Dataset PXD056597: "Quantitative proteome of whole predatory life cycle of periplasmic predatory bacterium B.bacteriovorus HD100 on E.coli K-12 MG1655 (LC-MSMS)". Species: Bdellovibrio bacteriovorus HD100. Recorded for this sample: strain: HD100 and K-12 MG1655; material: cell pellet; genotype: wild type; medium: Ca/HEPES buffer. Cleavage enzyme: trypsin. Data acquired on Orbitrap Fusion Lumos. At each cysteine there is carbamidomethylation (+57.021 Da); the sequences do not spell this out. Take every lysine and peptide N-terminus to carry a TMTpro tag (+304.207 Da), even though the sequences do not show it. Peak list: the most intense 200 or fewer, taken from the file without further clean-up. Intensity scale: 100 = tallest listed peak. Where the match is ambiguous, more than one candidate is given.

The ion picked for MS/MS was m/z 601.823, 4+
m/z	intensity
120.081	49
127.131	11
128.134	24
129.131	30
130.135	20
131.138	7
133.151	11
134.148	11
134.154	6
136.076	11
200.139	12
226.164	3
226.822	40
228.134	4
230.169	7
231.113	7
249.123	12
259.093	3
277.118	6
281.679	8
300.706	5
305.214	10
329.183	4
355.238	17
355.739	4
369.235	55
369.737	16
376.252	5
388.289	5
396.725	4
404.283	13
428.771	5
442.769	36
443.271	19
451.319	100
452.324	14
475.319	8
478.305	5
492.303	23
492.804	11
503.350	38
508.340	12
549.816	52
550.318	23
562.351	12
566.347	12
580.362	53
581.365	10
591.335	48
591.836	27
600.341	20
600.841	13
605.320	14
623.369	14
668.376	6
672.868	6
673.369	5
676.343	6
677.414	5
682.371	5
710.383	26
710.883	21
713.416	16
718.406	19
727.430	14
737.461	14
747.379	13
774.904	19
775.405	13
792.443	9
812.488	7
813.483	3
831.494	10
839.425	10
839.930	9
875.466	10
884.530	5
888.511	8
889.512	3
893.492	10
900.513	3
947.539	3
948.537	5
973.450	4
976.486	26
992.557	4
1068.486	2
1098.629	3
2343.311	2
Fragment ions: 451.319 = y1, 369.235 = b4^2, 580.362 = y2, 549.816 = b7^2, 120.081 = imm(F), 591.335 = b8-H2O^2, 503.350 = b2, 442.769 = b5^2, 129.131 = reporter, 591.836 = b8-H2O^2 13C, 710.383 = b10^2, 128.134 = reporter, 550.318 = b7^2 13C, 492.303 = b6^2, 710.883 = b10^2 13C, 130.135 = reporter, 443.271 = b5^2 13C, 774.904 = b11^2, 369.737 = b4^2 13C, 737.461 = b4, 452.324 = y1 13C, 727.430 = y3, 775.405 = b11^2 13C, 404.283 = b1, 249.123 = int. EF-CO, 562.351 = y2-H2O, 136.076 = imm(Y), 127.131 = reporter, 134.148 = reporter, 492.804 = b6^2 13C, 133.151 = reporter, 839.425 = b12^2, 305.214 = cleaved tag, 581.365 = y2 13C, 839.930 = b12^2 13C, 281.679 = y2-H2O^2, 131.138 = reporter, 277.118 = int. EF, 134.154 = reporter, 672.868 = b9-H2O^2, 673.369 = b9-H2O^2 13C, 884.530 = b5, 259.093 = int. EE, 226.164 = y1^2, 1098.629 = b7
Putative IDs:
- VVPHFVDTYGEEFEK (0.99)
Chemical formula: C100[13C]14H168N20[15N]4O32
Theoretical neutral mass: 2403.2608 Da
Cleavages seen: 11 of 14
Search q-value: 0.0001
Residues whose order the peaks leave open: P3-H4, T8-G10
Likely interfering peptide: ASTLDTVVFDK/3 at m/z 602.02, with 566.347 = y2, 677.414 = b4, 713.416 = y3, 792.443 = b5, 812.488 = y4, 893.492 = b6, 992.557 = b7